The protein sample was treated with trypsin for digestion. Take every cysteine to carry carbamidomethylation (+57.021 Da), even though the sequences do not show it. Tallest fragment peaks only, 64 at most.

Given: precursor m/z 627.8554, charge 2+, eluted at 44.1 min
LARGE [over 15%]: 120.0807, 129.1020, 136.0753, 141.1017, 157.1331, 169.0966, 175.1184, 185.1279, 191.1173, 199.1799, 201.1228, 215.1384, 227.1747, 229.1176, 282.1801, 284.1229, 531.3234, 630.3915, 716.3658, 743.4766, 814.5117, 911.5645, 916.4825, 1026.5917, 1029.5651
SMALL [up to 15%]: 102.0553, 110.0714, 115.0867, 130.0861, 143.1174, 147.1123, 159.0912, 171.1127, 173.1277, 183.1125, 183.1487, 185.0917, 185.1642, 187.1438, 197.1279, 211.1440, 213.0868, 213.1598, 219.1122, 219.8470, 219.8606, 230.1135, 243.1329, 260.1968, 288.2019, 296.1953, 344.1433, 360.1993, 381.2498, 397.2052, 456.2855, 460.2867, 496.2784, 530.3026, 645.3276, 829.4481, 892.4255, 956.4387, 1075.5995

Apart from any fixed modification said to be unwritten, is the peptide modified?
No modifications to list.

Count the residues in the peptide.
The peptide has 12 residues.

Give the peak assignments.
175.1184 (y1 +R), 288.2019 (y2 +L), 460.2867 (y4 +TA), 531.3234 (y5 +A), 630.3915 (y6 +V), 743.4766 (y7 +L), 814.5117 (y8 +A), 911.5645 (y9 +P), 456.2855 (y9^2+), 1026.5917 (y10 +D), 229.1176 (b2 +DI), 344.1433 (b3 +D), 201.1228 (a2), 282.1801 (int PAL), 284.1229 (int DPA), 381.2498 (int PALV), 397.2052 (int IDPA)

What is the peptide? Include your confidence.
DIDPALVATALR (confidence 0.99)